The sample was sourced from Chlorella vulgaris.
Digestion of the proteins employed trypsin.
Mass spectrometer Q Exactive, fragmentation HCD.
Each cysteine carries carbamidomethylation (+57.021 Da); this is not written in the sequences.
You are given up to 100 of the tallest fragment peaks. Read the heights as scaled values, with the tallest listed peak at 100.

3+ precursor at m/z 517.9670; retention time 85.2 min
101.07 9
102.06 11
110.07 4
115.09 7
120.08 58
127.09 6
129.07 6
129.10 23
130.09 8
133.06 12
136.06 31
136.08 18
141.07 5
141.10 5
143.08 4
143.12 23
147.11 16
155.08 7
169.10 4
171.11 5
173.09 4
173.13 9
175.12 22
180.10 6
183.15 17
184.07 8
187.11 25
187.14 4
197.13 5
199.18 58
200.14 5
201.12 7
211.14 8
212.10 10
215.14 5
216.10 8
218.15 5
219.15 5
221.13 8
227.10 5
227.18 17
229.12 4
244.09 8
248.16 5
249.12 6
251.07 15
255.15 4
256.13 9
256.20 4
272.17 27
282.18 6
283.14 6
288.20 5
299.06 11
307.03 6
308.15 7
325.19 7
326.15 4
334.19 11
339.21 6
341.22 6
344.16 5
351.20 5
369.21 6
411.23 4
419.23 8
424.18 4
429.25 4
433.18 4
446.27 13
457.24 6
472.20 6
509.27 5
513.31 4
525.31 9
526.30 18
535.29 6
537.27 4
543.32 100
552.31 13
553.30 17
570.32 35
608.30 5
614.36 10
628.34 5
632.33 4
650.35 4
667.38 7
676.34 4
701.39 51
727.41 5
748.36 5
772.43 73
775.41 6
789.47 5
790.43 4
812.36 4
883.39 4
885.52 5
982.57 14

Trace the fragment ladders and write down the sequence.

Precursor at m/z 517.9670 and 3+, hence neutral mass 1550.879 Da.

Stepping through the y ions from the C-terminus, beginning from water plus a proton (19.018):
y1 175.12: +156.10 = R
y2 288.20: +113.08 = L/I
y4 446.27: +158.07 = possibly A + S, or G + T (order not shown)
y5 543.32: +97.05 = P
y6 614.36: +71.04 = A
y7 701.39: +87.03 = S
y8 772.43: +71.04 = A
y9 885.52: +113.09 = L/I
y10 982.57: +97.05 = P
Gap between the last y ion and the whole peptide (MH+): 569.32 = a gap, left open

Series: b; read from: N-terminus; start: a proton (1.007):
b2 227.18: +226.17 = a mass that would fit L/I + L/I
b? 570.32: +343.14 = a gap, left open
b? 667.38: +97.06 = P

Result: <gap 226.17><gap 343.14>PLASAP<gap 158.07>LR, incomplete where a mass is shown. Leu and Ile weigh the same, so both are written L.

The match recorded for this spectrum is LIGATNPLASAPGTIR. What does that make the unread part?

LI weighs 226.168, for the gap of 226.17.
GATN weighs 343.149, for the gap of 343.14.
GT weighs 158.069, for the gap of 158.07.
The peptide's calculated mass is 1550.878 Da.

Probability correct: 0.99
Peak identities:
| m/z | ion |
|---|---|
| 101.07 | int(GA-CO) |
| 127.09 | int(PG-CO) |
| 129.07 | int(GA) |
| 141.10 | int(AP-CO) |
| 143.12 | int(IG-CO) |
| 155.08 | int(PG) |
| 169.10 | int(AP) |
| 171.11 | int(IG) |
| 173.09 | int(AT) |
| 175.12 | y1 |
| 183.15 | int(PL-CO) |
| 187.14 | int(TI-CO) |
| 197.13 | int(TI-H2O) |
| 199.18 | a2 |
| 211.14 | int(PL) |
| 212.10 | int(NP) |
| 215.14 | int(TI) |
| 216.10 | int(TN) |
| 227.18 | b2 |
| 256.13 | int(SAP) |
| 256.20 | a3 |
| 272.17 | y5^2 |
| 282.18 | int(PLA) |
| 288.20 | y2 |
| 325.19 | int(NPL) |
| 344.16 | int(GATN) |
| 351.20 | y7^2 |
| 369.21 | int(PLAS) |
| 429.25 | y4-NH3 |
| 446.27 | y4 |
| 526.30 | y5-NH3 |
| 543.32 | y5 |
| 552.31 | b6-H2O |
| 553.30 | b6-NH3 |
| 570.32 | b6 |
| 614.36 | y6 |
| 650.35 | b7-NH3 |
| 667.38 | b7 |
| 701.39 | y7 |
| 772.43 | y8 |
| 885.52 | y9 |
| 982.57 | y10 |